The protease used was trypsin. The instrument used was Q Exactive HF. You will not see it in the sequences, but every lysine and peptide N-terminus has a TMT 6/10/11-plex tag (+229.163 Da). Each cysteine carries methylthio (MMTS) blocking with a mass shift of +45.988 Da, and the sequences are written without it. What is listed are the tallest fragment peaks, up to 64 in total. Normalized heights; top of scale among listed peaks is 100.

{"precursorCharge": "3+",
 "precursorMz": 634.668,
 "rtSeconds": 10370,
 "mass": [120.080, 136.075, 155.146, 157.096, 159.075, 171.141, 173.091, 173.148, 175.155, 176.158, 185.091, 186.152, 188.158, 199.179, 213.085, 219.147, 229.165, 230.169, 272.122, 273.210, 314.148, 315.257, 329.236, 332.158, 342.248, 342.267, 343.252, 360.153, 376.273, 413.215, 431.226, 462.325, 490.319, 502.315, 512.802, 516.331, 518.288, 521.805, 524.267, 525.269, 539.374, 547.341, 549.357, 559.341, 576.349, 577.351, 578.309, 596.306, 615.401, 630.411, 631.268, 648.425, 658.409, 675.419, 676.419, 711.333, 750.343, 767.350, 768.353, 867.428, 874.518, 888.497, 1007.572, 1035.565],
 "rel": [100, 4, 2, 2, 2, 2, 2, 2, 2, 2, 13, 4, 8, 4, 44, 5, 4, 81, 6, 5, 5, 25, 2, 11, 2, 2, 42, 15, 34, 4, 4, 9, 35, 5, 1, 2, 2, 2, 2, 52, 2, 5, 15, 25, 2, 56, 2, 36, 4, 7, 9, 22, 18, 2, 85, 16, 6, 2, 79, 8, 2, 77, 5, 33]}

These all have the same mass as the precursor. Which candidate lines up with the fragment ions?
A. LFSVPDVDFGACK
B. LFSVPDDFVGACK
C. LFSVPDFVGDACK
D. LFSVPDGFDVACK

Answer: C, LFSVPDFVGDACK.

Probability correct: 0.99
Assigned peaks: {"120.080": "imm F", "157.096": "int VG", "185.091": "int PD-CO", "213.085": "int PD", "230.169": "tag ion", "272.122": "int VGD", "315.257": "a1", "343.252": "b1", "360.153": "int PDF", "376.273": "y1", "431.226": "int FSVP", "462.325": "a2", "490.319": "b2", "525.269": "y2", "549.357": "a3", "559.341": "b3-H2O", "577.351": "b3", "596.306": "y3", "631.268": "int PDFVGD", "648.425": "a4", "658.409": "b4-H2O", "676.419": "b4", "711.333": "y4", "750.343": "y5-H2O", "768.353": "y5", "867.428": "y6", "888.497": "b6", "1007.572": "a7", "1035.565": "b7"}